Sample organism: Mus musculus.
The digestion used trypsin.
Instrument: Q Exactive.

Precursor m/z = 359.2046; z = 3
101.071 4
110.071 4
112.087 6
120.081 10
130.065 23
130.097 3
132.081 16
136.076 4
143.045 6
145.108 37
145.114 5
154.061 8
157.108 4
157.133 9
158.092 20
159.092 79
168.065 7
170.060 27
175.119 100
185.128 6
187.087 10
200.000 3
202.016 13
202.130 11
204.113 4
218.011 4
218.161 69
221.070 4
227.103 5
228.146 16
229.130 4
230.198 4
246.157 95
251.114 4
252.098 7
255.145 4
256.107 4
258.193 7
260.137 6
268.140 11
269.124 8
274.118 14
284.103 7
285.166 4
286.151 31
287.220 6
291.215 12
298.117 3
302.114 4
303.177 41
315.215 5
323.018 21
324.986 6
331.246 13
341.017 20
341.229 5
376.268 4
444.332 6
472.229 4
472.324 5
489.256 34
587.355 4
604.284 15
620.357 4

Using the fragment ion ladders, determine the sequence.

Precursor m/z 359.2046 at 3+ works out to 1074.592 Da neutral mass.

y fragments, read from the C-terminus, starting with one water and one proton (19.018):
y1 175.119: +156.101 = R
y2 303.177: +128.058 = Q
y3 489.256: +186.079 = W
y4 604.284: +115.028 = D
From the end of the y ladder to the whole peptide (MH+): 471.32 = unidentified residues

b ladder from the N-terminus, baseline proton = 1.007:
b1 246.157: +245.150 = T with the terminal +144.10
b3 472.324: +226.167 = tentatively L/I + L/I
b4 587.355: +115.031 = D
Whole peptide (MH+, less water) minus the last b ion: 470.23 = unidentified residues

These singly charged ions give only part of the sequence: (+144.10)-T(226.167 Da)DWQR.

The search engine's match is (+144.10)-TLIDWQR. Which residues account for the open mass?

The gap of 226.167 is LI, calculated 226.168.
The peptide's calculated mass is 1074.594 Da.

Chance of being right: 95%
Interpreted peaks: 175.12 y1, 246.16 b1, 159.09 immonium W, 218.16 a1, 303.18 y2, 145.11 cleaved tag, 489.26 y3, 286.15 y2-NH3, 158.09 y1-NH3, 604.28 y4, 274.12 int(DW-CO), 331.25 a2, 112.09 immonium R-NH3, 444.33 a3, 472.32 b3, 341.23 b2-H2O, 101.07 immonium Q, 587.36 b4, 472.23 y3-NH3, 157.11 y1-H2O, 302.11 int(DW), 285.17 y2-H2O